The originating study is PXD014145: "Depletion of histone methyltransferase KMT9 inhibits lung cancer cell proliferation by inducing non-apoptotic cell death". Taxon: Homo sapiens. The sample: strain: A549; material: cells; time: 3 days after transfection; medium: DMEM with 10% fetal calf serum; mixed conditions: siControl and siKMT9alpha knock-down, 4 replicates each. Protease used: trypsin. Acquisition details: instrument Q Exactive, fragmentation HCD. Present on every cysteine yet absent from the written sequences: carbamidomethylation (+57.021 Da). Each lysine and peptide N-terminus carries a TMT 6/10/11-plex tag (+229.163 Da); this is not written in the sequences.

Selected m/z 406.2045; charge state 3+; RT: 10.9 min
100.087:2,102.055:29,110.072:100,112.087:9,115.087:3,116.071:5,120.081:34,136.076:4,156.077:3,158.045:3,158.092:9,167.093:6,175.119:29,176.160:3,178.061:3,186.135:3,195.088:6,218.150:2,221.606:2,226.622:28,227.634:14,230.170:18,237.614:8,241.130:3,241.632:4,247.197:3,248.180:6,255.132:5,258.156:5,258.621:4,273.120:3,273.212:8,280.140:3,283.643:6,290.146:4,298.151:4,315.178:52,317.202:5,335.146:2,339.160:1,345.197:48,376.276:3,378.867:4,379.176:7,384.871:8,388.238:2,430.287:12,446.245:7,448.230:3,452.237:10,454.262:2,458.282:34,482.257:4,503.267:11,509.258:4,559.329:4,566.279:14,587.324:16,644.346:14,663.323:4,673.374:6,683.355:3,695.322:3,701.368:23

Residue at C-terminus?
Arginine, written R.

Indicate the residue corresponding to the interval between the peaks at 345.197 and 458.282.
The distance between the peaks is 113.085, which fits the residue mass of leucine or isoleucine (L/I), 113.084.

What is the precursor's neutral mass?
The expression (m/z − 1.00728) × 3 evaluates to 1215.592 Da.

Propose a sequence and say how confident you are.
DLEGGHGM[Oxidation]R, 99%

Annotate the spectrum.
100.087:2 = ?,102.055:29 = imm. E,110.072:100 = imm. H,112.087:9 = imm. R-17,115.087:3 = ?,116.071:5 = ?,120.081:34 = ?,136.076:4 = ?,156.077:3 = ?,158.045:3 = ?,158.092:9 = y1-17,167.093:6 = int(GH-28),175.119:29 = y1,176.160:3 = ?,178.061:3 = ?,186.135:3 = ?,195.088:6 = int(GH),218.150:2 = ?,221.606:2 = ?,226.622:28 = y4-64(2+),227.634:14 = ?,230.170:18 = whole tag,237.614:8 = ?,241.130:3 = ?,241.632:4 = ?,247.197:3 = ?,248.180:6 = ?,255.132:5 = ?,258.156:5 = y2-64,258.621:4 = y4(2+),273.120:3 = ?,273.212:8 = ?,280.140:3 = ?,283.643:6 = ?,290.146:4 = ?,298.151:4 = ?,315.178:52 = y3-64,317.202:5 = a1,335.146:2 = ?,339.160:1 = ?,345.197:48 = b1,376.276:3 = ?,378.867:4 = ?,379.176:7 = y3,384.871:8 = precursor-64(3+),388.238:2 = ?,430.287:12 = a2,446.245:7 = ?,448.230:3 = b7(2+),452.237:10 = y4-64,454.262:2 = ?,458.282:34 = b2,482.257:4 = ?,503.267:11 = ?,509.258:4 = y5-64,559.329:4 = a3,566.279:14 = y6-64,587.324:16 = b3,644.346:14 = b4,663.323:4 = ?,673.374:6 = a5,683.355:3 = b5-18,695.322:3 = y7-64,701.368:23 = b5

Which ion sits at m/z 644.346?
m/z 644.346 corresponds to b4, i.e. the first 4 residues (DLEG), charge 1+.